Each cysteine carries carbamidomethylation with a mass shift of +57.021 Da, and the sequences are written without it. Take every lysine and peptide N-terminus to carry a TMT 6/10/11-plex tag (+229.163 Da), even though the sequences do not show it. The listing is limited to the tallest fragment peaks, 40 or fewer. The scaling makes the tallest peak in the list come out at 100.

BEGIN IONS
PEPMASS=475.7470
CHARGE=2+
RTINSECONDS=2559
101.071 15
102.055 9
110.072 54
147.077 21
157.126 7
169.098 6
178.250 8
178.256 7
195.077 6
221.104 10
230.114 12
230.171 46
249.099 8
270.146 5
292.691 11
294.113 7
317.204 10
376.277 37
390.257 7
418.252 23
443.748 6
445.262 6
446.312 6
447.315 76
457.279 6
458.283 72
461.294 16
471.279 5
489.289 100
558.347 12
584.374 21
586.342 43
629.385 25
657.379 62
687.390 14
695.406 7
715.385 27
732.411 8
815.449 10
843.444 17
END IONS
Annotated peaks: 147.077 = y1+; 294.113 = y2+; 317.204 = b1+; 418.252 = b2+; 489.289 = b3+; 586.342 = b4+; 657.379 = b5+; 230.114 = y2-CH4SO+; 471.279 = b3-H2O+; 390.257 = a2+; 461.294 = a3+; 558.347 = a4+; 629.385 = a5+; 443.748 = precursor-CH4SO++; 270.146 = internal TAP; 101.071 = imm. Q; 230.171 = cleaved tag
Candidates, best first: {"STAPAM[+15.9949]Q": "99%"}
Modified residues: oxidation on M6
Elemental formula: C36[13C]4H68N9[15N]O14S
Matched intensity: 49%
Cleavages seen: 6 of 6
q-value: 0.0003
Source protein: Small ribosomal subunit protein uS12 (rpsL, B8G1W1)
Location: 19-25
Taxon: Desulfitobacterium hafniense
Order not fixed by the main ion series: none

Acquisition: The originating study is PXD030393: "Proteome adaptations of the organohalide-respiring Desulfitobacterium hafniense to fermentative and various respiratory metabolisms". Sample origin: Desulfitobacterium hafniense DCB-2. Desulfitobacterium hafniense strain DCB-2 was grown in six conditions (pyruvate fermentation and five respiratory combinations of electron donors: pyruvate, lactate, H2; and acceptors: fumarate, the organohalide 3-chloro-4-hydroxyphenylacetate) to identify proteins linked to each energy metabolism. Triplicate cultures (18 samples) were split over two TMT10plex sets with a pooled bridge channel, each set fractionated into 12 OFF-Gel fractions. Sample details: strain: DCB-2; material: cells; extract: OFF-Gel peptide fraction; fraction: 05. Proteolytic enzyme: trypsin. Which instrument and fragmentation? Orbitrap Fusion Lumos and HCD.